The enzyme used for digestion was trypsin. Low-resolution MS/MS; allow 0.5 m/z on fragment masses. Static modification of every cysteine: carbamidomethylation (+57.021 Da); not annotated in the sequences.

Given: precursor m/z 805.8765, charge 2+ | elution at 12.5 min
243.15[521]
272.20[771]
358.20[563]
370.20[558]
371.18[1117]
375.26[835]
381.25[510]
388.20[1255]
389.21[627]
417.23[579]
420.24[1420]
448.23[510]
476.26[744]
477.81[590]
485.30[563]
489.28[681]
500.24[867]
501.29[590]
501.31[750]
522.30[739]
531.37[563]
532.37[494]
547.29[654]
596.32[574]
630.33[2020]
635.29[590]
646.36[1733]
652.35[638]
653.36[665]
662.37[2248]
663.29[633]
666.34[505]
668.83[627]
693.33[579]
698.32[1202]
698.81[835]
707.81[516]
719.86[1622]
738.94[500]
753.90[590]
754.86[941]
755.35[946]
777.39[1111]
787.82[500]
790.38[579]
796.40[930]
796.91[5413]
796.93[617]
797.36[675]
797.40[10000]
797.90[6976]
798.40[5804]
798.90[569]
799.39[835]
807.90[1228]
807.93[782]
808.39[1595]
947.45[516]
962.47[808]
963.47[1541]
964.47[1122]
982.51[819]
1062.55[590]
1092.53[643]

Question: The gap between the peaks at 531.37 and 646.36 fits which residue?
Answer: That is a gap of 114.99, so it matches aspartate (D) (residue mass 115.03).

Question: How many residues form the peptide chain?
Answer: 13 amino acid residues.

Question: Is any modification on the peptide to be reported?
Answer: No modification to report.

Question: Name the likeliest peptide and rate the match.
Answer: QCVLEGDYDRIDK
P(correct): 0.99

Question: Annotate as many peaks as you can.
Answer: 375.26 [y3], 531.37 [y4], 646.36 [y5], 388.20 [b3], 630.33 [b5], 358.20 [y3-NH3], 963.47 [y8-H2O], 1092.53 [y9-H2O], 272.20 [b2-NH3], 370.20 [b3-H2O], 371.18 [b3-NH3], 947.45 [b8-H2O], 1062.55 [b9-H2O], 796.91 [p-H2O^2+], 964.47 [y8-H2O isotope]

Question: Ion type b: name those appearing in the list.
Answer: b3 and b5.